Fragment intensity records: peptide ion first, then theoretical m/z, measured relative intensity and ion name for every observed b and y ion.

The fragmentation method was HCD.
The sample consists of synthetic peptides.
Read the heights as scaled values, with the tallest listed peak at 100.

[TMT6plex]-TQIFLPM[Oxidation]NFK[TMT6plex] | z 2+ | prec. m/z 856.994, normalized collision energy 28
```
m/z: 331.218 Int.: 25 b1
m/z: 376.276 Int.: 25 y1
m/z: 459.276 Int.: 25 b2
m/z: 572.361 Int.: 38 b3
m/z: 719.429 Int.: 50 b4
m/z: 832.513 Int.: 100 b5
m/z: 881.475 Int.: 75 y5
m/z: 994.559 Int.: 12 y6
m/z: 1141.628 Int.: 12 y7
```

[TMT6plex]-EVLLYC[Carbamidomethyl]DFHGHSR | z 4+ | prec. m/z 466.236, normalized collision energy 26
```
m/z: 175.119 Int.: 6 y1
m/z: 262.151 Int.: 5 y2
m/z: 297.149 Int.: 6 y5++
m/z: 339.144 Int.: 3 y8+++
m/z: 359.213 Int.: 14 b1
m/z: 370.683 Int.: 10 y6++
m/z: 393.498 Int.: 10 y9+++
m/z: 399.210 Int.: 5 y3
m/z: 428.196 Int.: 11 y7++
m/z: 431.193 Int.: 3 y10+++
m/z: 456.231 Int.: 21 y4
m/z: 458.281 Int.: 74 b2
m/z: 508.212 Int.: 64 y8++
m/z: 571.365 Int.: 94 b3
m/z: 589.743 Int.: 100 y9++
m/z: 593.290 Int.: 13 y5
m/z: 646.285 Int.: 32 y10++
m/z: 684.449 Int.: 26 b4
m/z: 740.359 Int.: 6 y6
m/z: 847.513 Int.: 1 b5
m/z: 855.386 Int.: 9 y7
m/z: 1015.416 Int.: 3 y8
```

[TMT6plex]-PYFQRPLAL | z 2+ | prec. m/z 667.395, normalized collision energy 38
```
m/z: 132.102 Int.: 18 y1
m/z: 203.139 Int.: 26 y2
m/z: 316.223 Int.: 4 y3
m/z: 327.223 Int.: 5 b1
m/z: 413.276 Int.: 37 y4
m/z: 461.261 Int.: 94 b5++
m/z: 490.286 Int.: 100 b2
m/z: 509.787 Int.: 7 b6++
m/z: 566.329 Int.: 25 b7++
m/z: 569.377 Int.: 16 y5
m/z: 601.848 Int.: 27 b8++
m/z: 637.355 Int.: 90 b3
m/z: 697.436 Int.: 16 y6
m/z: 765.413 Int.: 43 b4
m/z: 844.504 Int.: 23 y7
m/z: 921.514 Int.: 9 b5
m/z: 1007.567 Int.: 20 y8
m/z: 1018.567 Int.: 3 b6
```